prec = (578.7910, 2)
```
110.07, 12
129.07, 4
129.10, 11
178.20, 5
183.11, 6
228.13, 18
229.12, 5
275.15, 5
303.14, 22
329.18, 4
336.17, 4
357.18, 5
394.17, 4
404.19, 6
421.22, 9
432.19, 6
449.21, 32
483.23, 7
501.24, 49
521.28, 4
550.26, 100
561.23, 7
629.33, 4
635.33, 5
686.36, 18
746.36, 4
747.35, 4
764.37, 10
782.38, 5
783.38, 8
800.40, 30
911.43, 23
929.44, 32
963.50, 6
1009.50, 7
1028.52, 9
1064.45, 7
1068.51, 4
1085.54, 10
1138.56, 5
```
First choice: NLEHLEM(ox)VR (0.85)
Molecular formula: C48H81N15O16S | Calculated monoisotopic mass: 1155.5706 Da | Error: -2.8 ppm | Explained intensity: 50% | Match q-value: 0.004 | Stretches of unproven order: N1-L2, H4-L5, M7-R9
Explained peaks:
```
110.07, 12 = H immonium
129.07, 4 = unknown
129.10, 11 = unknown
178.20, 5 = unknown
183.11, 6 = unknown
228.13, 18 = b(2)
229.12, 5 = unknown
275.15, 5 = unknown
303.14, 22 = unknown
329.18, 4 = a(3)
336.17, 4 = unknown
357.18, 5 = b(3)
394.17, 4 = unknown
404.19, 6 = y(3)-NH3
421.22, 9 = y(3)
432.19, 6 = unknown
449.21, 32 = unknown
483.23, 7 = b(8)-NH3²⁺
501.24, 49 = unknown
521.28, 4 = unknown
550.26, 100 = y(4)
561.23, 7 = unknown
629.33, 4 = unknown
635.33, 5 = unknown
686.36, 18 = unknown
746.36, 4 = unknown
747.35, 4 = unknown
764.37, 10 = unknown
782.38, 5 = y(6)-H2O
783.38, 8 = y(6)-NH3
800.40, 30 = y(6)
911.43, 23 = y(7)-H2O
929.44, 32 = y(7)
963.50, 6 = unknown
1009.50, 7 = unknown
1028.52, 9 = unknown
1064.45, 7 = unknown
1068.51, 4 = unknown
1085.54, 10 = unknown
1138.56, 5 = unknown
```

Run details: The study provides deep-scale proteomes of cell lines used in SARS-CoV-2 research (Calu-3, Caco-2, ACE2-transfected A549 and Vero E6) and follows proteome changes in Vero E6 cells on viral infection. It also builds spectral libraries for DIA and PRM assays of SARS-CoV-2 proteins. Protein cleavage by trypsin. Instrument of acquisition: Orbitrap Fusion Lumos.